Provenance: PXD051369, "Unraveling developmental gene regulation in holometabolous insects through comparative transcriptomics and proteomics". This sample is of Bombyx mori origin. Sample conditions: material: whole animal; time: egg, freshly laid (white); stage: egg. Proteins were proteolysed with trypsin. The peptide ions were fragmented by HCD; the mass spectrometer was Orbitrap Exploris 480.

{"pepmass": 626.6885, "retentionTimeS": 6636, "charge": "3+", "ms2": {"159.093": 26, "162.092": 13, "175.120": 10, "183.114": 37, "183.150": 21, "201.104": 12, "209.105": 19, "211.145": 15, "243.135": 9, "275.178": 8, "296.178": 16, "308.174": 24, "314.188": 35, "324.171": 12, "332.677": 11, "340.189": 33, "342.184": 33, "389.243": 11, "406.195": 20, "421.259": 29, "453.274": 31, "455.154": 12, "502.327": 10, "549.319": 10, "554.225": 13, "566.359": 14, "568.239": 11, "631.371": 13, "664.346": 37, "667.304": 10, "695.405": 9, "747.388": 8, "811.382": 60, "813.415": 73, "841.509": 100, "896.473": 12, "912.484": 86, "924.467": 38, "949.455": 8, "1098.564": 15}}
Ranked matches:
  AHVIQDM(+15.99)LIPIELLEK, probability 99%
Molecular formula: C85H144N20O25S; Mass error: +5.6 ppm; Matched intensity: 51%; Cleavages seen: 11 of 15; Source protein: Delta(24)-sterol reductase (101738979, A0A8R2AHW6); Protein positions: 369-384; Protein's organism: Bombyx mori; Precursor neutral mass: 1877.044 Da
Explained peaks: b2 = 209.105, b3 = 308.174, b6 2+ = 332.677, PIE internal = 340.189, y3 = 389.243, b7 2+ = 406.195, b4 = 421.259, IPIE internal = 453.274, y4 = 502.327, b5 = 549.319, PIELL internal = 566.359, y5 = 631.371, b6 = 664.346, PIELLE internal = 695.405, b7-CH4SO = 747.388, b7 = 811.382, y7 = 841.509, a8 = 896.473, b8 = 924.467